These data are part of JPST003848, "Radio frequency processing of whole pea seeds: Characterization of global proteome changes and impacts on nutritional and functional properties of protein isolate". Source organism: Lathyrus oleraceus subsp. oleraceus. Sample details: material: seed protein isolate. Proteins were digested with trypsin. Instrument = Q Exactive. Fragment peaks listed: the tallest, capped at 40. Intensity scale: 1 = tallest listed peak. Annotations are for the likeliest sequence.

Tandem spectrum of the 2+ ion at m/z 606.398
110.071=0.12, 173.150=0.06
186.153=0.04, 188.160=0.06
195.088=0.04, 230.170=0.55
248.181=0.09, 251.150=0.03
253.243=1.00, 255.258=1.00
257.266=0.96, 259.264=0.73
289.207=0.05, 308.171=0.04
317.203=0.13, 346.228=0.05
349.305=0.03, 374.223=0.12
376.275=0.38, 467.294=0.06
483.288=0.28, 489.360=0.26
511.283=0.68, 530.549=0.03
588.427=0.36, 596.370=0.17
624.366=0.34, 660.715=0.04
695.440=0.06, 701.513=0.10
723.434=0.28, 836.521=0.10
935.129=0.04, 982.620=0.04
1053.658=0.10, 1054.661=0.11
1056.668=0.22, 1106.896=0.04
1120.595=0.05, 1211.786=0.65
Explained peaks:
376.275 → y1
489.360 → y2
588.427 → y3
701.513 → y4
317.203 → b1
374.223 → b2
511.283 → b3
624.366 → b4
723.434 → b5
836.521 → b6
289.207 → a1
346.228 → a2
483.288 → a3
596.370 → a4
695.440 → a5
1211.786 → prec
308.171 → internal-GHI
110.071 → imm(H)
230.170 → whole tag
Sequence: (tmt)-SGHIVIK(tmt)
Assignment confidence: 99%
Other contenders: n/a
Modifications: a TMT 6/10/11-plex tag on the N-terminus and a TMT 6/10/11-plex tag on K7
Calculated monoisotopic mass: 1210.7803 Da
Matched intensity: 50%
Backbone bonds with an ion: 6 of 6
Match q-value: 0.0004
Source protein: Eukaryotic translation initiation factor 5A (KIW84_041609, A0A9D4XAK2)
Residues: 30-36
Precursor neutral mass: 1210.781 Da